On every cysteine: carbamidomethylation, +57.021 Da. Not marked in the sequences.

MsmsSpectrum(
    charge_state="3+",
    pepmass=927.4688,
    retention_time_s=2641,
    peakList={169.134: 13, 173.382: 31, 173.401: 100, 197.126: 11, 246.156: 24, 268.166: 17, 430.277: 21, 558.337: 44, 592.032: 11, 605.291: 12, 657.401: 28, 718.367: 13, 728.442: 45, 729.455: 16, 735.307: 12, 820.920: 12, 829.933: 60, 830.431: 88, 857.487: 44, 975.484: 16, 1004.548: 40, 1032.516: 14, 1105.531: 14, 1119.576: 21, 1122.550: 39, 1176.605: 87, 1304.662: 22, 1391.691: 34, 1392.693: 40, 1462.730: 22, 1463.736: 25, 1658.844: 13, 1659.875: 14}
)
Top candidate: LNVDYIEAGFPVASQGDFEAVQAIAR
Conf.: 0.99
Cleavages seen: 16 of 25
Protein match: 2-isopropylmalate synthase (leuA1, A0A0D8FWY0)
Protein's organism: Ferrimicrobium acidiphilum
Measured neutral mass: 2779.385 Da
Order not shown by the fragments: L1-Y5, E7-G9, P11-V12, A23-I24, A25-R26
Fragment matches: 246.156 y2 | 268.166 internal-PVA | 430.277 y4 | 558.337 y5 | 605.291 b5 | 657.401 y6 | 718.367 b6 | 728.442 y7 | 820.920 y16-H2O 2+ | 829.933 y16 2+ | 830.431 y16 2+ iso1 | 857.487 y8 | 975.484 b9 | 1004.548 y9 | 1105.531 b10-NH3 | 1119.576 y10 | 1122.550 b10 | 1176.605 y11 | 1304.662 y12 | 1391.691 y13 | 1392.693 y13 iso1 | 1462.730 y14 | 1463.736 y14 iso1 | 1658.844 y16

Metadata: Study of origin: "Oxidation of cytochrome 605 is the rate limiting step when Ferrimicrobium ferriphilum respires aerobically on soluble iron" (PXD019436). The biological source of the sample is Ferrimicrobium acidiphilum DSM 19497. Sample conditions: run type: fraction series; strain: DSM 19497; material: cells; fraction: basic reverse phase fraction 11. Protein cleavage by trypsin. Spectra were recorded on Orbitrap Fusion using HCD fragmentation.